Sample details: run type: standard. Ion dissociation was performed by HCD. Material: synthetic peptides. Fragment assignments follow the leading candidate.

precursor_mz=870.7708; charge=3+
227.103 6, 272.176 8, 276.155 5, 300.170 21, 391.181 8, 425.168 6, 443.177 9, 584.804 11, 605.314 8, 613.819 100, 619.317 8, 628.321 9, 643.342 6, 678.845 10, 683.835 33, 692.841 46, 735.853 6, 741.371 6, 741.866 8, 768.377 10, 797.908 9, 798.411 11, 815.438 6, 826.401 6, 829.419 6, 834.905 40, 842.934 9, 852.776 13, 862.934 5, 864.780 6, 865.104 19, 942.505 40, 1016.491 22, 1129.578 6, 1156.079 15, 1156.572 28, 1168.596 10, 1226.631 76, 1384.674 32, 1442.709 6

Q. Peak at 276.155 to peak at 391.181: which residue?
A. The difference is 115.026, which corresponds to aspartate (D), residue mass 115.027.

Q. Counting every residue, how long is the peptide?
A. The peptide is 23 residues long.

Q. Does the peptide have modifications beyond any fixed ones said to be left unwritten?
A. No, there is none to report.

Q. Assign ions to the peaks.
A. 276.155: y2 +EK, 391.181: y3 +D, 605.314: y5 +TL, 768.377: y6 +Y, 1016.491: y8 +FT, 1129.578: y9 +L, 1226.631: y10 +P, 613.819: y10 2+, 1442.709: y12 +SE, 834.905: y14 2+ +PE, 1156.079: y21 2+, 300.170: b2 +LW, 829.419: b8, 942.505: b9 +L, 1168.596: b11 +PE, 584.804: b11 2+, 628.321: b12 2+ +S, 1384.674: b13 +E, 692.841: b13 2+, 741.371: b14 2+ +P, 797.908: b15 2+ +L, 619.317: b12-H2O 2+, 683.835: b13-H2O 2+, 862.934: b16-NH3 2+, 272.176: a2, 227.103: int(PE), 443.177: int(PESE), 741.866: b14 2+ isotope, 798.411: b15 2+ isotope, 1156.572: y21 2+ isotope

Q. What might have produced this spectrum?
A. {"LWGEKAGSLPESEPLFTYTLDEK": "99%"}